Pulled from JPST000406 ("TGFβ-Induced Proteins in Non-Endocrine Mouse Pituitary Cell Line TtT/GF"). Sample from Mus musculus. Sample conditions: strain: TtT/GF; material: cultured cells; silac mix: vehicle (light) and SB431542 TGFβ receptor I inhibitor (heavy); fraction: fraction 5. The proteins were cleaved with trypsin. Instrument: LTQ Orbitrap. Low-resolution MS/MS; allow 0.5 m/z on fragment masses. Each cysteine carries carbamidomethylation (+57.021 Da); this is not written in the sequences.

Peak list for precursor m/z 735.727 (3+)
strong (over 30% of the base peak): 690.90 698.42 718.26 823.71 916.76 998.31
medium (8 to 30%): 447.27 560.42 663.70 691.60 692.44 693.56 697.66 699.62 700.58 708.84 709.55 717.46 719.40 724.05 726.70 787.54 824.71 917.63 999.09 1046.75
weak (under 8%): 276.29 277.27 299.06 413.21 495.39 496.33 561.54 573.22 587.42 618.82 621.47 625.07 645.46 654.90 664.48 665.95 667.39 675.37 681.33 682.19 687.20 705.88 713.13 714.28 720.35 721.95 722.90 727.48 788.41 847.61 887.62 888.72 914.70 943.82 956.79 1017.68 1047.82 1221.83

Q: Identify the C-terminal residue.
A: The residue is lysine (K).

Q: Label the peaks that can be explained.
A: {"y8+": 1017.68, "y10+ +GF": 1221.83, "y12++ +PV": 709.55, "y14++ +PM": 823.71, "y16++ +GE": 916.76, "y17++ +Y": 998.31, "y18++ +P": 1046.75, "y18+++": 698.42, "b5+": 560.42, "b13++": 724.05, "b4-H2O+": 413.21, "b5+ isotope": 561.54}

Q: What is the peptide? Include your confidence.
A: IPYGEPMPVGFEEK(+6.02)PVYIK(+6.02) (prob. 0.99)

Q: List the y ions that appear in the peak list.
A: y8, y10, y12, y14, y16, y17 and y18.

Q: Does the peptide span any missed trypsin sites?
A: Missed cleavages: none.

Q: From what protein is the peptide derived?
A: Activating signal cointegrator 1 complex subunit 3 (Ascc3, E9PZJ8), residues 444 to 462.

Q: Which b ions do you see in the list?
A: b5 and b13.